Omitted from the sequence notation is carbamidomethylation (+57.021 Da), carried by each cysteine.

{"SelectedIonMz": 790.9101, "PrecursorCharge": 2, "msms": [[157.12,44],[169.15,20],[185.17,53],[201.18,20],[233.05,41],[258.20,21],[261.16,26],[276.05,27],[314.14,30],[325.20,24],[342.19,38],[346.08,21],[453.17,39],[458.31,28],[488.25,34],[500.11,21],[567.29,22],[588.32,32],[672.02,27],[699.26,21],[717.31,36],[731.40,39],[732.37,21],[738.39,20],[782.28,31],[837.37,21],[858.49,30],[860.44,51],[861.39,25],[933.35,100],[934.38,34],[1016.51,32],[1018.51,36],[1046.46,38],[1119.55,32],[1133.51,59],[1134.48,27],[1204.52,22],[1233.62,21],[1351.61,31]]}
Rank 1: M(ox)LSNTCSLSILVAR, 0.99
Chemical formula: C65H117N19O22S2
Error: -0.3 ppm
Intensity explained: 25%
Backbone bonds with an ion: 7 of 13
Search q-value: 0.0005
Taxon: Trichodesmium erythraeum
Measured neutral mass: 1579.806 Da
Peaks accounted for:
458.31  y4+
858.49  y8+
1018.51  y9+
1119.55  y10+
1233.62  y11+
717.31  y13++
261.16  b2+
157.12  y1-H2O+
233.05  a2+
782.28  prec-H2O++

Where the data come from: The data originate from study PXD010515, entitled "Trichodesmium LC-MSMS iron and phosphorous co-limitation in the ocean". Organism of origin: Trichodesmium erythraeum IMS101. Sample conditions: strain: IMS101. The protein sample was treated with trypsin for digestion. The instrument in this experiment was Orbitrap Fusion. Fragment tolerance: 0.5 m/z.